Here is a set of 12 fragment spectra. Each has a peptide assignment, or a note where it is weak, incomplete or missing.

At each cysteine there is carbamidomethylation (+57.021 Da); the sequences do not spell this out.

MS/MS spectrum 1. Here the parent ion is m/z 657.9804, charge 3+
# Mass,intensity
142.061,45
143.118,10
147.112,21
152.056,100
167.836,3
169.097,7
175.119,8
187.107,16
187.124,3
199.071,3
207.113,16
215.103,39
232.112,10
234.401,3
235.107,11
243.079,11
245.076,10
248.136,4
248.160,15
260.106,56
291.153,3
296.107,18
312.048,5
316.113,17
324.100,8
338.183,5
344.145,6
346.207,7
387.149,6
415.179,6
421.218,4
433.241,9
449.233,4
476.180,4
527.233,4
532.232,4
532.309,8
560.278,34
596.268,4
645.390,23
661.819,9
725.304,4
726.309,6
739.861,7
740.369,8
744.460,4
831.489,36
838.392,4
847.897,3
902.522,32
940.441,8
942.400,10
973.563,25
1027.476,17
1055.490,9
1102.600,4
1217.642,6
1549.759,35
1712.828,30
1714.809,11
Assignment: VCYAGVCLTDREVSNTK (strong)
Formula: C81H134N24O29S2; Protein: Enoyl reductase (ER) domain-containing protein (CELE_ZK829.7, Q23624); Position in protein: 39-55; Species: Caenorhabditis elegans
Fragment annotation:
147.112,y1
248.160,y2
449.233,y4
661.819,y11^2
739.861,y13^2
1549.759,y14
1712.828,y15
260.106,b2
232.112,a2
740.369,y13^2 M+1

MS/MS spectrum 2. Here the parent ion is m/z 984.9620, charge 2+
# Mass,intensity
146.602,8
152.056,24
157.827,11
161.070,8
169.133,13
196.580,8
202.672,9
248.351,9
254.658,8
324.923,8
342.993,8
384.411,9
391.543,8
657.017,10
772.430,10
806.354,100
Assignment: LGYPVQENYVPCWTDK (weak)
Fragment annotation:
806.354,y6

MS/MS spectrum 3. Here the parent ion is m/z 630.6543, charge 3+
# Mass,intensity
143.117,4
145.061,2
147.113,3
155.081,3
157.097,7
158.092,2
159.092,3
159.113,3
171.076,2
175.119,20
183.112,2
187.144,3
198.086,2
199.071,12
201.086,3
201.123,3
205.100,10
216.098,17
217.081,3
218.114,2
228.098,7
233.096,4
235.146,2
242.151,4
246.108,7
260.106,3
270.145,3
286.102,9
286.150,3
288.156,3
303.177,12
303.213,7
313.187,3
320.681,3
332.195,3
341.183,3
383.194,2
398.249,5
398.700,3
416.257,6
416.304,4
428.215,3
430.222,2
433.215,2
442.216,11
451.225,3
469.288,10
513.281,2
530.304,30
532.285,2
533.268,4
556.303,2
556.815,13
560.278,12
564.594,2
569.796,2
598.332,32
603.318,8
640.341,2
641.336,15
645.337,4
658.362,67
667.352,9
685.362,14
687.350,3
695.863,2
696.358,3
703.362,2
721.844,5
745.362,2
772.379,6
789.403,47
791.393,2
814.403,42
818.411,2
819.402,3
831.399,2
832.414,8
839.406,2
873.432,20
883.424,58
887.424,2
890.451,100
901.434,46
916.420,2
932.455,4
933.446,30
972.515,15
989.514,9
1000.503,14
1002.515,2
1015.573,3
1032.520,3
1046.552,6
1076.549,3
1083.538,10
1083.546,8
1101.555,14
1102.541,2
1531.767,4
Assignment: RQLAESESVTMQNLQR (very strong)
Formula: C76H132N26O28S; Protein: Paramyosin (unc-15, P10567); Position in protein: 808-823; Species: Caenorhabditis elegans
Fragment annotation:
175.119,y1
303.177,y2
416.257,y3
530.304,y4
658.362,y5
789.403,y6
890.451,y7
989.514,y8
1076.549,y9
398.249,b3
469.288,b4
235.146,b4^2
598.332,b5
685.362,b6
814.403,b7
901.434,b8
451.225,b8^2
1000.503,b9
1101.555,b10
158.092,y1-NH3
286.150,y2-NH3
513.281,y4-NH3
641.336,y5-NH3
772.379,y6-NH3
873.432,y7-NH3
667.352,b6-H2O
398.700,b7-H2O^2
883.424,b8-H2O
442.216,b8-H2O^2
1083.546,b10-H2O
972.515,a9
183.112,int. VT-H2O
199.071,int. ES-H2O
201.086,int. AE
201.123,int. VT
205.100,int. TM-CO
217.081,int. ES
233.096,int. TM
242.151,int. QL
260.106,int. MQ
270.145,int. SVT-H2O
288.156,int. SVT
313.187,int. QLA

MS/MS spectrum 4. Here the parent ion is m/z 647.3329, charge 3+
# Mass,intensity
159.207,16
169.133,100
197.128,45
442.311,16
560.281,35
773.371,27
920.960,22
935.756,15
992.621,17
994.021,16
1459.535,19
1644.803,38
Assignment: VPVVKGFHGEDQSDANLK (weak)
Fragment annotation:
773.371,y14^2
1644.803,y15
920.960,y17^2
197.128,b2
169.133,a2

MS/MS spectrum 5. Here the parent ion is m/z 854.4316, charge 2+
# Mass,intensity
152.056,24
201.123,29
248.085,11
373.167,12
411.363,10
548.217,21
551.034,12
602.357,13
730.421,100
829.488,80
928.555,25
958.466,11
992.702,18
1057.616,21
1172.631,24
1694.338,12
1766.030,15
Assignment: DIGSYDEVVGAISNIR (strong)
Formula: C73H118N20O27; Protein: Methyltransferase domain-containing protein (metl-13, Q17539); Position in protein: 637-652; Species: Caenorhabditis elegans
Fragment annotation:
602.357,y5
730.421,y7
829.488,y8
928.555,y9
1057.616,y10
1172.631,y11
373.167,b4
201.123,a2

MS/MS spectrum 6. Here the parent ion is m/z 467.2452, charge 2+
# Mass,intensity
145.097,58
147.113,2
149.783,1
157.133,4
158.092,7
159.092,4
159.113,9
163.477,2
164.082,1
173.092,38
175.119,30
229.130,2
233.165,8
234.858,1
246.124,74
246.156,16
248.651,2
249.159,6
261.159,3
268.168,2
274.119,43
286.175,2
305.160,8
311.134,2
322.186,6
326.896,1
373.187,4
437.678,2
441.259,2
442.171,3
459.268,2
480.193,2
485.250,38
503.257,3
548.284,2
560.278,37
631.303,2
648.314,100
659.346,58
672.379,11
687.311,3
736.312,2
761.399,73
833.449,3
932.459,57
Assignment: TAIYYFR (very strong)
Formula: C46H64N10O11; Protein: RNA polymerase-associated protein CTR9 (ctr-9, Q03560); Position in protein: 195-201; Species: Caenorhabditis elegans
Fragment annotation:
175.119,y1
322.186,y2
485.250,y3
648.314,y4
761.399,y5
173.092,b2
286.175,b3
158.092,y1-NH3
305.160,y2-NH3
268.168,b3-H2O
145.097,a2

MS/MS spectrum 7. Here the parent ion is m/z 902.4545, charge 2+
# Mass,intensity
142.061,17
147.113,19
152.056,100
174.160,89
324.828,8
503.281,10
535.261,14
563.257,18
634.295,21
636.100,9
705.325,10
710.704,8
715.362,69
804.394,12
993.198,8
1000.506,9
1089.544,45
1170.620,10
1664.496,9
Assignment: (-17.03)-QAATAHAAVWVPDGEAVK (strong)
Formula: C81H122N22O25; Protein: Uncharacterized protein ZK632.12 (ZK632.12, P34657); Position in protein: 140-157; Species: Caenorhabditis elegans
Fragment annotation:
147.113,y1
503.281,y5
715.362,y7
1000.506,y9
1170.620,y11
563.257,b6
634.295,b7
705.325,b8
804.394,b9
1089.544,b11
535.261,a6

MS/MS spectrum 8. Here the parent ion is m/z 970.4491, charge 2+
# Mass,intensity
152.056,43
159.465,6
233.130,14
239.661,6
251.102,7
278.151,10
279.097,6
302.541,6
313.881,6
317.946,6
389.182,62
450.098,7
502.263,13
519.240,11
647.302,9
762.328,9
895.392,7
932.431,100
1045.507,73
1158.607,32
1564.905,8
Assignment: DYDPYQILGLDQGADEK (strong)
Formula: C85H126N20O32; Protein: J domain-containing protein (dnj-29, Q9U1V9); Position in protein: 105-121; Species: Caenorhabditis elegans
Fragment annotation:
519.240,y5
647.302,y6
762.328,y7
932.431,y9
1045.507,y10
1158.607,y11
279.097,b2
895.392,b7
251.102,a2
389.182,int. PYQ
502.263,int. PYQI

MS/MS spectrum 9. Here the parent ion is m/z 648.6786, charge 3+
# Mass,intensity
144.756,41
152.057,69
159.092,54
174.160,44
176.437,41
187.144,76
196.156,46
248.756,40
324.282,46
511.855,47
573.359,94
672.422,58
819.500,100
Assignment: ITPHAQDTGGFFVALIEK (weak)
Fragment annotation:
573.359,y5
672.422,y6
819.500,y7
187.144,a2

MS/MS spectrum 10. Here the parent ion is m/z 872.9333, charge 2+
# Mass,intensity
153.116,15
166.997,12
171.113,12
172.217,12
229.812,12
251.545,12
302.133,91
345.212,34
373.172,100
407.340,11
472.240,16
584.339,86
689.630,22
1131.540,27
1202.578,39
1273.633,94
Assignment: SDVAVAADTTETPAAPTK (strong)
Formula: C73H121N19O30; Protein: Histone H1.4 (hil-4, O17536); Position in protein: 2-19; Species: Caenorhabditis elegans
Fragment annotation:
345.212,y3
584.339,y6
1131.540,y11
1202.578,y12
1273.633,y13
302.133,b3
373.172,b4
472.240,b5
171.113,int. VA

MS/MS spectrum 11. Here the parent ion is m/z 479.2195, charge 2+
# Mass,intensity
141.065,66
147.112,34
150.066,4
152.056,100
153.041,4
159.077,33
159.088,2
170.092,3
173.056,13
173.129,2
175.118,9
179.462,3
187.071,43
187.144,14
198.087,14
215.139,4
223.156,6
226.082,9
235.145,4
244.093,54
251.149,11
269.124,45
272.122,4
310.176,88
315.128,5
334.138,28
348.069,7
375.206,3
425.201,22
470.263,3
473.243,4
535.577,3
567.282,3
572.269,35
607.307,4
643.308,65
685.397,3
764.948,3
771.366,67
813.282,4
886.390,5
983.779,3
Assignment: ADGAAFDYK (very strong)
Formula: C43H60N10O15; Protein: Endo/exonuclease/phosphatase domain-containing protein (CELE_T08B6.4, O44527); Position in protein: 109-117; Species: Caenorhabditis elegans
Fragment annotation:
147.112,y1
310.176,y2
425.201,y3
572.269,y4
643.308,y5
771.366,y7
886.390,y8
187.071,b2
244.093,b3
315.128,b4
226.082,b3-H2O
159.077,a2
173.056,int. DG
334.138,int. AFD

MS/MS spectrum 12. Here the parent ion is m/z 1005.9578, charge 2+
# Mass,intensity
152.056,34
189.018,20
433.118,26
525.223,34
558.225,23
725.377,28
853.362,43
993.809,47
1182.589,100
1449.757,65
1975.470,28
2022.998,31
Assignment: SDDDEPGISLSQWATFSR (weak)
Fragment annotation:
1182.589,y10
1449.757,y13
725.377,y13^2
433.118,b4

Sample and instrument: Species sampled: Caenorhabditis elegans. Proteolysis: trypsin. Spectrometer: Q Exactive. Where isotope peaks gave a fragment's charge, it was converted to its singly charged m/z.